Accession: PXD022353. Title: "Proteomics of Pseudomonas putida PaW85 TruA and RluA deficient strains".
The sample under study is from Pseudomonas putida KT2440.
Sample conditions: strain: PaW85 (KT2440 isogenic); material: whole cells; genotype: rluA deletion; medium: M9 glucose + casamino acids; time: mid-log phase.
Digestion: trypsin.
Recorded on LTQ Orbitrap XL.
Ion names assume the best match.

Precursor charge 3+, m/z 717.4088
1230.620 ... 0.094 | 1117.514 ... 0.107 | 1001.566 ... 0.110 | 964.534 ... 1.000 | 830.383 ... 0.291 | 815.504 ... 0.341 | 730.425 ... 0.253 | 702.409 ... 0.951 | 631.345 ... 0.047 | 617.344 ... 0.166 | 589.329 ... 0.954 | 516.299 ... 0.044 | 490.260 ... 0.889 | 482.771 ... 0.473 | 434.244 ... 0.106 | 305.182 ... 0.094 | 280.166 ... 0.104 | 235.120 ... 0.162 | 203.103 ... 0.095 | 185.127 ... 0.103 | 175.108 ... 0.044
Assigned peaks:
* 185.127 = b(2)
* 434.244 = y(7)^2
* 482.771 = y(8)^2
* 516.299 = y(4)
* 617.344 = y(5)
* 730.425 = y(6)
* 964.534 = y(8)
Candidate peptides:
  LAAGKDIGLTFVPHLTPMIR	0.90
Mass error: -1.7 ppm
Share of listed intensity explained: 33%
Backbone bonds with an ion: 6 of 19
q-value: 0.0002
Protein: N-acetyl-gamma-glutamyl-phosphate reductase 1 (argC1, Q88QQ6)
Protein's organism: Pseudomonas putida